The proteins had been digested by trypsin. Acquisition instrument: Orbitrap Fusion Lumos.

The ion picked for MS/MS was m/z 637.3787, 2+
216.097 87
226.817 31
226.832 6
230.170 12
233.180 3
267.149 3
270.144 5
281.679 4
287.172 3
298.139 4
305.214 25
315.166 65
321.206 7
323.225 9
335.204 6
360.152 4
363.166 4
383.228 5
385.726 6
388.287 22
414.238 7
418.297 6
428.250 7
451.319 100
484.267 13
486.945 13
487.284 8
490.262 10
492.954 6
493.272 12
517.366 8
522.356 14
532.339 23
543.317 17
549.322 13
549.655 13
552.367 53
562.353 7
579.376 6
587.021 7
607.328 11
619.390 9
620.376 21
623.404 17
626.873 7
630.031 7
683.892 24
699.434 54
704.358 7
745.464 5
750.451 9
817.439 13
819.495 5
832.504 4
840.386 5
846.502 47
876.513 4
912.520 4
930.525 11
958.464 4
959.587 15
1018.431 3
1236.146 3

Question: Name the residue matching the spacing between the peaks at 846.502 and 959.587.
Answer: Gap 113.085: leucine or isoleucine (L/I), residue mass 113.084.

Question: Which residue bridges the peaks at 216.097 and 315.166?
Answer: The spacing of 99.069 matches valine (V), whose residue mass is 99.068.

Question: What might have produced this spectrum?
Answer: {"TNVLFFTK[TMTpro]": 0.99}

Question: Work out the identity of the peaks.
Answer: 216.097 is b2 | 287.172 is a3 | 298.139 is b3-NH3 | 305.214 is intact tag | 315.166 is b3 | 428.250 is b4 | 451.319 is y1 | 552.367 is y2 | 699.434 is y3 | 846.502 is y4 | 959.587 is y5

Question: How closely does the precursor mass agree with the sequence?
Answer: m/z (calc) = 637.3774; error = +2.0 ppm.

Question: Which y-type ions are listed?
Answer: y1, y2, y3, y4 and y5.